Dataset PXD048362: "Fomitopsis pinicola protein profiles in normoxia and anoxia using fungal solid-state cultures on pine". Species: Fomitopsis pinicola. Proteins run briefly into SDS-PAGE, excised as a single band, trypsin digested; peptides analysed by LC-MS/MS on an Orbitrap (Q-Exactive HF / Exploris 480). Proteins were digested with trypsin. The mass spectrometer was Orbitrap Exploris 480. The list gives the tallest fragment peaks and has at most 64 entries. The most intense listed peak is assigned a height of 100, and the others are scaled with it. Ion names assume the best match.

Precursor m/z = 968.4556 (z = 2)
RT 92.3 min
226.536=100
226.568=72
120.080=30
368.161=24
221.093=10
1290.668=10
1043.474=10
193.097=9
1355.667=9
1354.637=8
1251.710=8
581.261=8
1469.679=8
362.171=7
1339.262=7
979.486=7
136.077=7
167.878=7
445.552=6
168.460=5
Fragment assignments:
581.261  y5
1043.474  y9
1354.637  y12 +PTI
1469.679  y13 +D
221.093  b2 +GY
368.161  b3 +F
1355.667  b12
1290.668  y12-CH4SO
193.097  a2
362.171  int. FVD
120.080  immonium F
136.077  immonium Y
Proposed sequence: GYFVDPTIFTDVTADM(ox)K
ID confidence: 0.90
Modified residues: oxidation on M16
Chemical formula: C88H130N18O29S
Calculated mass: 1934.8972 Da
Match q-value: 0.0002
Protein match: Aldehyde dehydrogenase domain-containing protein (FOMPIDRAFT_1168103, S8DXK2)
Residues: 380-396
Neutral mass: 1934.897 Da